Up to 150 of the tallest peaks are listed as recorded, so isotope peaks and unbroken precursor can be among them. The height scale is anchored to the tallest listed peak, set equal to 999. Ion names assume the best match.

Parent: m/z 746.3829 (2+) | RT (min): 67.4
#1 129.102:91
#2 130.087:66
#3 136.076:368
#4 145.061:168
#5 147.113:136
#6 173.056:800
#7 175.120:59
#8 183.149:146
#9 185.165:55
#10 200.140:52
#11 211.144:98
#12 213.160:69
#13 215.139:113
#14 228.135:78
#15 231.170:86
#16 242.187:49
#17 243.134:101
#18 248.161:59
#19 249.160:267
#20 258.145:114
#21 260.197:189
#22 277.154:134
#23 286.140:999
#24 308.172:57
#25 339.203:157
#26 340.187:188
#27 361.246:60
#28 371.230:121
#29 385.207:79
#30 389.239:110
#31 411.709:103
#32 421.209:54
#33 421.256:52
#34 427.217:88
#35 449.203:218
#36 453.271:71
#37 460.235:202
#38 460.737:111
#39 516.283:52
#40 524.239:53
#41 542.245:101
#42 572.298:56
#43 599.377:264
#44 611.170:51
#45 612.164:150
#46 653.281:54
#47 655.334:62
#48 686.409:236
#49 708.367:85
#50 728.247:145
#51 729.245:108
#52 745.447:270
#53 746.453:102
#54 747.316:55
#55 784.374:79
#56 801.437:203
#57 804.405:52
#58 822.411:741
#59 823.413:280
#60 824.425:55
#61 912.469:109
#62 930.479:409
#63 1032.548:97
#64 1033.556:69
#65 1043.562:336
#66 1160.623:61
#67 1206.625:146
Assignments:
mz,ion
147.11,y1 +K
260.20,y2 +L
389.24,y3 +E
599.38,y5 +PL
686.41,y6 +S
801.44,y7 +D
930.48,y8 +E
1043.56,y9 +L
1206.63,y10 +Y
173.06,b1 +(+43.01)-E
286.14,b2 +L
449.20,b3 +Y
129.10,y1-H2O
130.09,y1-NH3
242.19,y2-H2O
371.23,y3-H2O
912.47,y8-H2O
145.06,a1
258.15,a2
421.21,a3
183.15,int PL-CO
211.14,int PL
215.14,int LE-CO
243.13,int LE
249.16,int LY-CO
277.15,int LY
340.19,int PLE
427.22,int SPLE
453.27,int PLEL
136.08,Imm-Y
Candidate: (+43.01)-ELYLEDSPLELK 99%
Modifications: carbamylation on the N-terminus | Formula: C67H106N14O24 | Precursor mass error: +0.5 ppm | From protein: Nuclear pore membrane glycoprotein 210 (NUP210, Q8TEM1) | Observed mass: 1490.751 Da | Residues the ladder does not order: P8-L9

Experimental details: Source species: Homo sapiens. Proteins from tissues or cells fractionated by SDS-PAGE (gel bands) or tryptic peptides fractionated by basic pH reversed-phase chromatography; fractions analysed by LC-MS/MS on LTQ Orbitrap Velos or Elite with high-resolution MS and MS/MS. Conditions of this sample: clinical group: histologically normal; time: adult; material: monocytes; extract: basic reversed-phase peptide fractionation; method: basic reversed-phase fractionation, LTQ Orbitrap Elite; fraction: 17. Proteolysis was carried out with trypsin. Fragmentation = HCD.